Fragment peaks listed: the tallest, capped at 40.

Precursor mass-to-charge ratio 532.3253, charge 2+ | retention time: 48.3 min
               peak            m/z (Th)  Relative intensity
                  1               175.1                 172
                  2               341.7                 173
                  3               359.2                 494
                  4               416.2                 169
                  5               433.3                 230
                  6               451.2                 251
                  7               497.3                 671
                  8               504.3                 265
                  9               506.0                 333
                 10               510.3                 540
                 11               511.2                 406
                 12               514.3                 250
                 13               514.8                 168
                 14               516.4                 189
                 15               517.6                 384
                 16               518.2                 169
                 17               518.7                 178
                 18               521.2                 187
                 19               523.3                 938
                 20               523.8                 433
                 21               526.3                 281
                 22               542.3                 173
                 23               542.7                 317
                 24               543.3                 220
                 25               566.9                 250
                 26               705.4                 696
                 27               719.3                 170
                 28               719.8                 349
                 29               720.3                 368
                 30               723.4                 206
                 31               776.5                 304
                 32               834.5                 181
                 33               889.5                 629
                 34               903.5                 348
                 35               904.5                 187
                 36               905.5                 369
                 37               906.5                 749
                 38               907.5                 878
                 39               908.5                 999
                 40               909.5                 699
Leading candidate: (tmtpro)-ATVEALR
Estimated confidence: speculative
Also possible: (tmtpro)-ASLEALR (speculative); (tmtpro)-ATVEAIR (speculative); (tmtpro)-AGLTEIR (speculative)
Observed mass: 1062.636 Da
Peak assignments (top candidate): 175.1 y1 | 359.2 y3 | 523.3 p-H2O^2 | 705.4 b4 | 776.5 b5 | 889.5 b6

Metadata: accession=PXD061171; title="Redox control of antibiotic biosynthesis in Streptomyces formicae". The sample analysed here came from Streptomyces formicae. Experimental condition: material: whole-cell biomass; medium: SFM agar; time: 5 days growth. Cleavage enzyme: trypsin. Run on Orbitrap Eclipse, fragmented with CID. Expect fragment mass errors of up to 0.5 m/z.